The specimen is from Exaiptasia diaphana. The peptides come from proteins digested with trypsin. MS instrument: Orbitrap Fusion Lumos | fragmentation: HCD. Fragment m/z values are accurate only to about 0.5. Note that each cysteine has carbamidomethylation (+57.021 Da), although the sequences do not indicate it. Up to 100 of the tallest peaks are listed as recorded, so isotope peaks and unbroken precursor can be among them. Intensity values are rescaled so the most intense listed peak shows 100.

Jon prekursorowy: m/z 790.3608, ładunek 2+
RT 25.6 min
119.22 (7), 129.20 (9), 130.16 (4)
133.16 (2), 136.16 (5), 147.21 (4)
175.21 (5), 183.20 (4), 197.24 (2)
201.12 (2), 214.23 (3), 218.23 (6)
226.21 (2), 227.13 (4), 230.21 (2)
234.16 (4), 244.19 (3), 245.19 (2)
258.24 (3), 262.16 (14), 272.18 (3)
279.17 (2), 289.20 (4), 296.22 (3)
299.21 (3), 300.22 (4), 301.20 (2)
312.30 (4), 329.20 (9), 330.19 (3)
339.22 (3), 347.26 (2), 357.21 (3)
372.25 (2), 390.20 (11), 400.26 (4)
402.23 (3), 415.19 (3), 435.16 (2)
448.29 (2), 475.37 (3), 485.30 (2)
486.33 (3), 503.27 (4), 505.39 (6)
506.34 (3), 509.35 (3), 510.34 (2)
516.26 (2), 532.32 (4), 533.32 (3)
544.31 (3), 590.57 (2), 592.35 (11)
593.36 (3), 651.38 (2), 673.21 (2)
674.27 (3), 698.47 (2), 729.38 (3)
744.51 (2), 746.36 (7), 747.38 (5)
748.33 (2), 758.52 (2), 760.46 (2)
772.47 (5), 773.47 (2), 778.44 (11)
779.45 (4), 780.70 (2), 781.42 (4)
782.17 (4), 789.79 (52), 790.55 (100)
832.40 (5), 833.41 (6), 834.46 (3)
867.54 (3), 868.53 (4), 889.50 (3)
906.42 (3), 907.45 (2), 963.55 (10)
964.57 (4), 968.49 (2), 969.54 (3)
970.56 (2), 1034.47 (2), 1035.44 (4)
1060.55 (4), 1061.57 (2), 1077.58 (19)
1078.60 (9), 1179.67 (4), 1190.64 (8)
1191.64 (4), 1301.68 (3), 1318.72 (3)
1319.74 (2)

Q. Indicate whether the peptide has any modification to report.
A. Modifications to report: none.

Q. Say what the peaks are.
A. {"147.21": "y1 +K", "218.23": "y2 +A", "347.26": "y3 +E", "448.29": "y4 +T", "505.39": "y5 +G", "592.35": "y6 +S", "778.44": "y7 +W", "906.42": "y8 +Q", "963.55": "y9 +G", "1077.58": "y10 +N", "1190.64": "y11 +I", "1318.72": "y12 +Q", "262.16": "b2 +TC", "390.20": "b3 +Q", "503.27": "b4 +I", "674.27": "b6 +NG", "129.20": "y1-H2O", "760.46": "y7-H2O", "889.50": "y8-NH3", "1060.55": "y10-NH3", "1301.68": "y12-NH3", "244.19": "b2-H2O", "372.25": "b3-H2O", "485.30": "b4-H2O", "486.33": "b4-NH3", "234.16": "a2", "475.37": "a4", "781.42": "parent-H2O^2", "506.34": "y5 iso1", "593.36": "y6 iso1", "779.45": "y7 iso1", "907.45": "y8 iso1", "964.57": "y9 iso1", "1061.57": "y10-NH3 iso1", "1078.60": "y10 iso1", "1191.64": "y11 iso1", "1319.74": "y12 iso1"}

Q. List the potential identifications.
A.
1. TCQINGQWSGTEAK (very strong, 99%)

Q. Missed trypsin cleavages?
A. Zero.

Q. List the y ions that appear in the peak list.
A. y1, y2, y3, y4, y5, y6, y7, y8, y9, y10, y11 and y12.

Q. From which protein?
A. Sushi, von Willebrand factor type A, EGF and pentraxin domain-containing protein 1-like (A0A913XUJ7), residues 459 to 472.